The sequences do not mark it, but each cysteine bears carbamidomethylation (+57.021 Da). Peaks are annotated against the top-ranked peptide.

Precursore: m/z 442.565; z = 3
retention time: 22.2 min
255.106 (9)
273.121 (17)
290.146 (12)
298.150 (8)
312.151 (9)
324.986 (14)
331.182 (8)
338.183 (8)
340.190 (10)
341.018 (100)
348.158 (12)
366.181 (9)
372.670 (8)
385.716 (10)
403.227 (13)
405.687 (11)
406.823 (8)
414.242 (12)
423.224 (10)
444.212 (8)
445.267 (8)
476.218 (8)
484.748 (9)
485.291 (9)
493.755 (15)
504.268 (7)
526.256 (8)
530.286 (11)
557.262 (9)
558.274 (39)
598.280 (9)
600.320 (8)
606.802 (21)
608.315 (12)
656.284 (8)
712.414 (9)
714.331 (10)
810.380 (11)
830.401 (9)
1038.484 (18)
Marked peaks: 273.121 = y2-NH3, 290.146 = y2, 340.190 = b3, 403.227 = y3, 444.212 = int. QSDL, 484.748 = y8-H2O++, 493.755 = y8++, 558.274 = y9++, 606.802 = y10++, 608.315 = int. PERPQ, 656.284 = int. PQSDLD, 830.401 = y7
Sequences that fit:
- LPERPQSDLDR: 0.99
Elemental formula: C55H92N18O20; Explained intensity: 32%; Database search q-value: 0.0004; Order not fixed by the main ion series: P5-D8, D10-R11

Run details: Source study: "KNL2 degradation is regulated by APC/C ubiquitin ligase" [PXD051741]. Source organism: Arabidopsis thaliana. Conditions of this sample: extract: IgG bead affinity purification, in-gel tryptic digest. The peptides result from digestion with trypsin. The instrument in this experiment was maXis.